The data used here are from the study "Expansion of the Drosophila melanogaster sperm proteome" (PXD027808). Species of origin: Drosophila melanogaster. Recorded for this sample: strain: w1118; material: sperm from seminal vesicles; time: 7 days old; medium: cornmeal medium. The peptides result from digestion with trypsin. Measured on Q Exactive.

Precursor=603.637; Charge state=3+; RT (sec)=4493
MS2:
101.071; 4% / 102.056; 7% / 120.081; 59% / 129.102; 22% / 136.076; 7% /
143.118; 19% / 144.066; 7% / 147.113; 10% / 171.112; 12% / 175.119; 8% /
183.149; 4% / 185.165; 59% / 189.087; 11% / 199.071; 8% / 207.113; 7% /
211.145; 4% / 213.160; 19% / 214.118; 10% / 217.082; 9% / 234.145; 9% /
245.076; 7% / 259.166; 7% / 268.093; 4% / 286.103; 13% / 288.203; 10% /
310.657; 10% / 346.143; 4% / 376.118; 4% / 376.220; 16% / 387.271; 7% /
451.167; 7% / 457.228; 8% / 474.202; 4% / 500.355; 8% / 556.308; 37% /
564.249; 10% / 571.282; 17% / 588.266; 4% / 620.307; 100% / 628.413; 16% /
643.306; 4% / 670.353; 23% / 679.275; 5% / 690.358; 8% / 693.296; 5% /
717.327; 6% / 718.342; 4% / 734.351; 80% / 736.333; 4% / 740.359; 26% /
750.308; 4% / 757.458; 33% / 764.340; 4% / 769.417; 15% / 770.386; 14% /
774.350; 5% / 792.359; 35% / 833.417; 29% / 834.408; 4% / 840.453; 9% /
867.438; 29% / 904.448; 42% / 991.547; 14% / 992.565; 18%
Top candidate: VIEDMFGIAVNPM(ox)TQK
Match confidence: almost certain, 99%
PTMs: oxidation on M13
Chemical formula: C79H129N19O25S2
Backbone bonds with an ion: 10 of 15
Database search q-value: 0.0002
Protein match: Aldose 1-epimerase (Galml1, Q8MR63)
Residues: 4-19
Precursor neutral mass: 1807.889 Da
Marked peaks:
101.071	imm Q
102.056	imm E
120.081	imm F
129.102	y1-H2O
143.118	internal-GI-CO
147.113	y1
171.112	internal-GI
185.165	a2
213.160	b2
214.118	internal-VN
217.082	internal-ED-CO
245.076	internal-ED
310.657	y5(2+)
346.143	internal-PM(ox)T
376.118	internal-EDM
376.220	y3
451.167	internal-DMFG
457.228	b4
474.202	internal-PM(ox)TQ
556.308	y5-CH4SO
588.266	b5
620.307	y5
670.353	y6-CH4SO
717.327	b6-H2O
734.351	y6
769.417	y7-CH4SO
774.350	b7-H2O
792.359	b7
833.417	y7
840.453	y8-CH4SO
904.448	y8